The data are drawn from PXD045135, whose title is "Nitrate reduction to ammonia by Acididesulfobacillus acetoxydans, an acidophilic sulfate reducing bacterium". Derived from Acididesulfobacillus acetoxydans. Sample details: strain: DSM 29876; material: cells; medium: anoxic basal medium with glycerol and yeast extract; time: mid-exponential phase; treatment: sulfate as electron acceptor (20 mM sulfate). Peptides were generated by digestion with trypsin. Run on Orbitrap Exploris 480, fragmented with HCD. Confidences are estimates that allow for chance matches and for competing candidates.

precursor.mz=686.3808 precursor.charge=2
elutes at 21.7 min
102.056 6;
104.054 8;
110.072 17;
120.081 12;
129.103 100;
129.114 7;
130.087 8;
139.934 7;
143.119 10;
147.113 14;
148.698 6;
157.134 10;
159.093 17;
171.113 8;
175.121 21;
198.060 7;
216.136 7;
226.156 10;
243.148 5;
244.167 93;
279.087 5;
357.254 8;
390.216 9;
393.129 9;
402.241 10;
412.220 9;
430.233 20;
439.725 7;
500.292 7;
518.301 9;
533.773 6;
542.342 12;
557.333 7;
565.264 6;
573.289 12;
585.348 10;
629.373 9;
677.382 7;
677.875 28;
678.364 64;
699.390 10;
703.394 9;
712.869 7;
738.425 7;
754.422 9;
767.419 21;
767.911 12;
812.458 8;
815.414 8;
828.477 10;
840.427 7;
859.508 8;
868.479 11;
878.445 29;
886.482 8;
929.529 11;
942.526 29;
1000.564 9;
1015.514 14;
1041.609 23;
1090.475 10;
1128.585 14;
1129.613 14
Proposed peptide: DSKVNSALAEIPK
How sure: near certain
Also possible: nothing close
PTMs: none
Calculated mass: 1370.7405 Da
Error: +4.7 ppm
Explained intensity: 46%
Bond coverage: 8 of 12
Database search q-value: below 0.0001
Species: Acididesulfobacillus acetoxydans
Measured neutral mass: 1370.747 Da
Fragment ions:
129.103 → y1-18
244.167 → y2
942.526 → y9
677.875 → parent-17(2+)
1041.609 → y10
430.233 → b4
147.113 → y1
1128.585 → b11
1015.514 → b10
585.348 → y11(2+)
828.477 → y8
226.156 → y2-18
412.220 → b4-18
357.254 → y3
130.087 → y1-17
815.414 → b8
677.382 → parent-18(2+)
557.333 → y5
102.056 → imm. E